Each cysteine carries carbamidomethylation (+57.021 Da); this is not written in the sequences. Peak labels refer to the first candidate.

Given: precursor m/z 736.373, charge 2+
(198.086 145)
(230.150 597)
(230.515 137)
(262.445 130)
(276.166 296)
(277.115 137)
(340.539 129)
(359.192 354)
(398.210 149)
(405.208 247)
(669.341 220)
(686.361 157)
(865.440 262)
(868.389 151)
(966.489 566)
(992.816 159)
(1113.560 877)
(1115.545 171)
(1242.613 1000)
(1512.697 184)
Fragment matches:
- y2 +TR, 276.166
- y3 +E, 405.208
- y7, 865.440
- y8 +T, 966.489
- y9 +F, 1113.560
- b2 +TK, 230.150
- b3 +E, 359.192
Assignment: TKEFTEAFLETR
Posterior probability: 0.99
PTMs: none
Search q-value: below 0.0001
Source protein: Soluble hydrogenase small subunit (shyS, O67529)
Organism: Aquifex aeolicus
Neutral mass: 1470.731 Da

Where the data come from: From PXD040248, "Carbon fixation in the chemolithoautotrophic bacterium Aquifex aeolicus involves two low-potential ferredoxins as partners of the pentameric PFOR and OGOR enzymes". Sample from Aquifex aeolicus. Recorded for this sample: strain: VF5; material: cells; medium: SME mineral medium with H2/CO2 and thiosulfate; time: late exponential phase; extract: soluble fraction. Digest: trypsin. Instrument = Q Exactive; fragmentation = HCD.